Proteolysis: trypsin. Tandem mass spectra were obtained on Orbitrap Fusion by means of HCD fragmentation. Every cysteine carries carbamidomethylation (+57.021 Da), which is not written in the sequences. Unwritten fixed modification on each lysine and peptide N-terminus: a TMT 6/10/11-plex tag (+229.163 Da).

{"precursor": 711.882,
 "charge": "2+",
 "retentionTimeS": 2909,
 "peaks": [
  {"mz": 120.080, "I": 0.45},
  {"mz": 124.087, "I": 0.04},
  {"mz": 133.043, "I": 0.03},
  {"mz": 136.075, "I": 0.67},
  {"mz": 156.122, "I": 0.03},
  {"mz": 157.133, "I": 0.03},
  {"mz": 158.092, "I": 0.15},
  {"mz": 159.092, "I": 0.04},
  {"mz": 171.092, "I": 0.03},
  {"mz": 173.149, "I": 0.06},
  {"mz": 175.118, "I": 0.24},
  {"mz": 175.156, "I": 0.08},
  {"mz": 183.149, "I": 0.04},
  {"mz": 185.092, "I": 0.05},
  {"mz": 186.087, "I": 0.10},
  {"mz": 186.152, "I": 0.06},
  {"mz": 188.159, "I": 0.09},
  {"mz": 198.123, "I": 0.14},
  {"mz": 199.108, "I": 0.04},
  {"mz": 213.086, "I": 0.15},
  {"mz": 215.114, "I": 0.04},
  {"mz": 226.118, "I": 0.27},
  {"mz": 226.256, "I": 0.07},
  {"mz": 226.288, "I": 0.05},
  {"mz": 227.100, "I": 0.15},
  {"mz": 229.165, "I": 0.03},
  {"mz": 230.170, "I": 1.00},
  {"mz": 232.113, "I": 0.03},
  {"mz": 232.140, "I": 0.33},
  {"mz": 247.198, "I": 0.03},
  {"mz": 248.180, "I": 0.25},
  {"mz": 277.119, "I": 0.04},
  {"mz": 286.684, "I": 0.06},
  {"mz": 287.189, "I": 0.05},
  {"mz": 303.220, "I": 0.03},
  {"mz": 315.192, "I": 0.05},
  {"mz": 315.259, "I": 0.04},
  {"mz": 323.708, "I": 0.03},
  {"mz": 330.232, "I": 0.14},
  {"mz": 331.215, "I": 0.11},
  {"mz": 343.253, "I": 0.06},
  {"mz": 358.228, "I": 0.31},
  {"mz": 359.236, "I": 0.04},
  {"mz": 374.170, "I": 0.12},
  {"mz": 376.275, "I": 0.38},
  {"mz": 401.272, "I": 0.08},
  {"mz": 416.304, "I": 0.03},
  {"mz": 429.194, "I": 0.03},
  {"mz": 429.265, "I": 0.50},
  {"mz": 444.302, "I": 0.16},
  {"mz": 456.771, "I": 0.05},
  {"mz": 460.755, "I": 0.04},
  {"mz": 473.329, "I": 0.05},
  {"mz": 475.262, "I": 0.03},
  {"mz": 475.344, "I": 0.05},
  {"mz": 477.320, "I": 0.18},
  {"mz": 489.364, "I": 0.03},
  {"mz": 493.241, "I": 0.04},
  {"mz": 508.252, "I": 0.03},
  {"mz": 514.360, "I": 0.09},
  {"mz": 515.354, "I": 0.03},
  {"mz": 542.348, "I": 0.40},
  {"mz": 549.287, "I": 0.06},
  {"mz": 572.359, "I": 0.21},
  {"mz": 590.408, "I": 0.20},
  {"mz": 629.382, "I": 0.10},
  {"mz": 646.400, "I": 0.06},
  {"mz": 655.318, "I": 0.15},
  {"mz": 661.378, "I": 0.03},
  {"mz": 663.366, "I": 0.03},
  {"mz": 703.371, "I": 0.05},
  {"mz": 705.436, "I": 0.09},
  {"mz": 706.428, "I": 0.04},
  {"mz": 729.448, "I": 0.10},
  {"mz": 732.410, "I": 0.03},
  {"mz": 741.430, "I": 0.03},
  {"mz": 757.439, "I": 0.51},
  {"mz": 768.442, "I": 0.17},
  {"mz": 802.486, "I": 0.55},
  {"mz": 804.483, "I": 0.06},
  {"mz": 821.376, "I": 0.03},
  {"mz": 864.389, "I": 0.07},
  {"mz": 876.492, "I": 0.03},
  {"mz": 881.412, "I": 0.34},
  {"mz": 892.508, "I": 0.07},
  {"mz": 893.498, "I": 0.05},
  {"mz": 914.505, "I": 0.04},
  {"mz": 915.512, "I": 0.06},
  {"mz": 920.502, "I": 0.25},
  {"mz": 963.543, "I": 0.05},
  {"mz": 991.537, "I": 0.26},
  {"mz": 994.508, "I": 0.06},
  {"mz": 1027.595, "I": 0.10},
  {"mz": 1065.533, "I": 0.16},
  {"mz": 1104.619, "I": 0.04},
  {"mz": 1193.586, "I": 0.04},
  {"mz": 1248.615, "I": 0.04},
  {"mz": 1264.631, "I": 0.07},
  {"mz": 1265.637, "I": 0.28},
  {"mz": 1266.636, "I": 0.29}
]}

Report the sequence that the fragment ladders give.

Since the precursor at m/z 711.882 has charge 2+, its neutral mass is 1421.749 Da.

The y series is read from the C-terminus and starts from water plus a proton (19.018):
y1 175.118: +156.100 = R
y2 232.140: +57.022 = G
y4 508.252: +276.112 = maybe E + F; order not shown
y5 655.318: +147.066 = F
y7 881.412: +226.094 = maybe E + P; order not shown
y9 1065.533: +184.121 = maybe A + L/I; order not shown
Spacing between the final y ion and MH+: 357.22 = Q with the terminal +229.16

With a proton (1.007) as the starting point, the b ladder from the N-terminus reads:
b1 358.228: +357.221 = Q with the terminal +229.16
b2 429.265: +71.037 = A
b3 542.348: +113.083 = L/I
b5 768.442: +226.094 = maybe E + P; order not shown
b6 915.512: +147.070 = F

So far the sequence reads QAL[gap 226.094]F[gap 276.112]GR, with masses in place of the unread parts. L stands for leucine or isoleucine, which have the same mass.

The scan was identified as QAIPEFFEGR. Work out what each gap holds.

226.094 = PE (calculated 226.095)
276.112 = FE (calculated 276.111)
Whole peptide: calculated 1421.751 Da, measured 1421.749.

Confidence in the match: firm
Fragment annotation:
  175.118 y1
  232.140 y2
  508.252 y4
  655.318 y5
  881.412 y7
  1065.533 y9
  358.228 b1
  429.265 b2
  542.348 b3
  768.442 b5
  915.512 b6
  158.092 y1-NH3
  215.114 y2-NH3
  864.389 y7-NH3
  330.232 a1
  401.272 a2
  703.371 prec-NH3²⁺
  374.170 int(PEF)
  120.080 Imm-F
  230.170 whole tag